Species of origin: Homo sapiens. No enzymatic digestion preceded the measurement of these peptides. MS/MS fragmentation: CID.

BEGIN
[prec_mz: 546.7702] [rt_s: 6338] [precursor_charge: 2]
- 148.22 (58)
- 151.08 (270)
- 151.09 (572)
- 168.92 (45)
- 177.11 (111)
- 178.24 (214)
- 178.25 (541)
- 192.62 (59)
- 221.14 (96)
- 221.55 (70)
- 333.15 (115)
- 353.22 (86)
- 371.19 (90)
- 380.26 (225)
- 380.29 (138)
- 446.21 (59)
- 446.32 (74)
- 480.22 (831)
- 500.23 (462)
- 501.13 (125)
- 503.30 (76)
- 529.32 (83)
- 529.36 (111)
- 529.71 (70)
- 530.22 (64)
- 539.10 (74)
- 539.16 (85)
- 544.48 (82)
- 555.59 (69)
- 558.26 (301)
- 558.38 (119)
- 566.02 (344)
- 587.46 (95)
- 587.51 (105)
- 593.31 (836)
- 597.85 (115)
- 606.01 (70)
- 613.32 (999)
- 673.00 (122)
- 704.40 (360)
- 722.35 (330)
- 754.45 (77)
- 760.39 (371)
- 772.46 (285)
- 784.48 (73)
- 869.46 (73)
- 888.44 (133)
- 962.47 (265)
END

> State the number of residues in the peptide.
9 residues long.

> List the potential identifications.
{"GELAELFQW": "near certain, 99%"}

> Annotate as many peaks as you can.
y2 at 333.15, b4 at 371.19, y3 at 480.22, b5 at 500.23, y4 at 593.31, b6 at 613.32, y5 at 722.35, b7 at 760.39, b8 at 888.44

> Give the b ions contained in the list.
b4, b5, b6, b7 and b8.

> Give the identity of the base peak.
The signal at m/z 613.32 corresponds to b6, namely the first 6 residues (GELAEL), charge 1+.